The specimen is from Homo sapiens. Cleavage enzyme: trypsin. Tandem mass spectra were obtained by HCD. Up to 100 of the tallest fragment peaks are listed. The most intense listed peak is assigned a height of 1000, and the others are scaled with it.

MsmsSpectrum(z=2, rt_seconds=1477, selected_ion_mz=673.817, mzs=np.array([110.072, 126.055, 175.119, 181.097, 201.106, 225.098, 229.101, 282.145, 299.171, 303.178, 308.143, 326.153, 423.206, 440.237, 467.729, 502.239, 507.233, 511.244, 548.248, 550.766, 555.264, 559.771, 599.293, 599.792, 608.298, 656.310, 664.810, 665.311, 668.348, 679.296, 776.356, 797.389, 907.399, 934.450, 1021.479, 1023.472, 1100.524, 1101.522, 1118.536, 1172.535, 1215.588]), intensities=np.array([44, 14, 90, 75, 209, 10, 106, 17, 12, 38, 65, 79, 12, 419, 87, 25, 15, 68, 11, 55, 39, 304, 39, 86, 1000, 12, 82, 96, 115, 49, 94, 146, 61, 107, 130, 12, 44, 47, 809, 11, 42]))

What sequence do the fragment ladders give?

Precursor m/z 673.817 at 2+ works out to 1345.619 Da neutral mass.

y series, read from the C-terminus, starting from water plus a proton (19.018):
y1 175.119: +156.101 = R
y2 303.178: +128.059 = Q
y3 440.237: +137.059 = H
y4 555.264: +115.027 = D
y5 668.348: +113.084 = L/I
y6 797.389: +129.041 = E
y7 934.450: +137.061 = H
y8 1021.479: +87.029 = S
y9 1118.536: +97.057 = P
y10 1215.588: +97.052 = P
From the final y ion to the whole peptide (MH+): 131.04 = M

b ladder, starting at 1.007 for a proton, read from the N-terminus:
b2 229.101: +228.094 = a gap that may be D + L/I, or E + V, or M + P, or N + N (this step gives no order)
b3 326.153: +97.052 = P
b(n) 907.399: +581.246 = a stretch that the mass alone does not identify
Between the last b ion and the whole peptide (MH+ - H2O): 421.22 = a stretch that the mass alone does not identify

The matched peptide is MPPSHELDHQR, calculated mass 1345.620 Da. The ladders do not distinguish L from I.

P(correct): 99%
Matched peaks:
110.072	H immonium
175.119	y1
201.106	a2
225.098	SH internal
229.101	b2
282.145	PPS internal
303.178	y2
308.143	b3-H2O
326.153	b3
423.206	y3-NH3
440.237	y3
467.729	y7^2+
502.239	y8-H2O^2+
511.244	y8^2+
548.248	PPSHE internal
550.766	y9-H2O^2+
555.264	y4
559.771	y9^2+
599.293	y10-H2O^2+
608.298	y10^2+
664.810	prec-H2O^2+
665.311	prec-NH3^2+
668.348	y5
797.389	y6
907.399	b8
934.450	y7
1021.479	y8
1100.524	y9-H2O
1101.522	y9-H2O 13C
1118.536	y9
1215.588	y10